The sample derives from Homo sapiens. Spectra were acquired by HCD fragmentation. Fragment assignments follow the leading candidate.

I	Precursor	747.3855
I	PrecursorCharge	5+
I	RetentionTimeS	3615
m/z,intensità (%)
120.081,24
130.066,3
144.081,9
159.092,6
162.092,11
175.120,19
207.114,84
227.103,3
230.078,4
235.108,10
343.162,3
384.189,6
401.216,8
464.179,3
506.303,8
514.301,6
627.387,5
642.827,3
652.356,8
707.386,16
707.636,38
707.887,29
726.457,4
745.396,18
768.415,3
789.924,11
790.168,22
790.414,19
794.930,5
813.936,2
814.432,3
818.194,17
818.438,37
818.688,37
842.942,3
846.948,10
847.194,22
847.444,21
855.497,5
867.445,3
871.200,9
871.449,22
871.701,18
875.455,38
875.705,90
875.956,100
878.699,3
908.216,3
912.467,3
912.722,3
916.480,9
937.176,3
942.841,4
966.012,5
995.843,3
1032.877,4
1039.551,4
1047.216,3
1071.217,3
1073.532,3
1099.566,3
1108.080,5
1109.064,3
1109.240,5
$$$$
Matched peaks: y1 175.120, y3 401.216, y4 514.301, y5 627.387, y6 726.457, y7 855.497, y8 2+ 506.303, y10 2+ 652.356, y11 2+ 745.396, y12 2+ 794.930, y14 2+ 916.480, y15 2+ 966.012, y16 2+ 1039.551, y17 2+ 1108.080, y21 3+ 942.841, b2 235.108, b4 464.179, y3-NH3 384.189, y17-NH3 2+ 1099.566, a2 207.114, int(NDI) 343.162, imm(F) 120.081, imm(W) 159.092
Possible sequences:
1. SFNDISQDWRLRHFVGWVWYEREVILPER, 0.99
PTMs: none
Chemical formula: C174H250N48O45
Calculated monoisotopic mass: 3731.8750 Da
Mass error: +4.3 ppm
Protein's organism: Homo sapiens
Observed mass: 3731.891 Da